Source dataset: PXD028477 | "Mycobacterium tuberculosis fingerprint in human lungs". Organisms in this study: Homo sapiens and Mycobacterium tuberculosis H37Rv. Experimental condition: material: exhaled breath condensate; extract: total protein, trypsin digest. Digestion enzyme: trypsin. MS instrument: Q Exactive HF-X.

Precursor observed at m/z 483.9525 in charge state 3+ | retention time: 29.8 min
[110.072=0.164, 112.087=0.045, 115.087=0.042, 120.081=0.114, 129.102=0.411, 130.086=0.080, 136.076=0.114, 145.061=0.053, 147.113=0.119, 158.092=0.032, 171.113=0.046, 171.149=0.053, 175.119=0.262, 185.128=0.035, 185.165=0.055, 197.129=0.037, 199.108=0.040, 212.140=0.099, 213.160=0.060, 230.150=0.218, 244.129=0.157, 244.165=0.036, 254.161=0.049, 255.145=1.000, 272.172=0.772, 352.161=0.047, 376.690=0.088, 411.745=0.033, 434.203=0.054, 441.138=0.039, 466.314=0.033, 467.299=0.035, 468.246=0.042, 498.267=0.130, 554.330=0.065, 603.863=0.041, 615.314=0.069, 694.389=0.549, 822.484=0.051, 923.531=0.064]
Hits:
1) SGVVALTKPVPEPR	99%
Modified residues: none
Precursor mass error: +0.4 ppm
Share of listed intensity explained: 69%
Bond coverage: 9 of 13
Organism: Homo sapiens
Residues the ladder does not order: S1-G2, A5-L6, P9-V10, P11-E12
Peak labels: y_2-NH3 (255.145), y_2 (272.172), y_6 (694.389), y_1 (175.119), int TK (230.150), b_3 (244.129), y_4 (498.267), int TK-H2O (212.140), y_10²⁺ (554.330), y_8 (923.531), b_2 (145.061), y_7 (822.484), y_2-H2O (254.161), int VA (171.113), immonium R-NH3 (112.087), y_11²⁺ (603.863), int PV (197.129), int AL (185.128), y_7²⁺ (411.745), y_1-NH3 (158.092)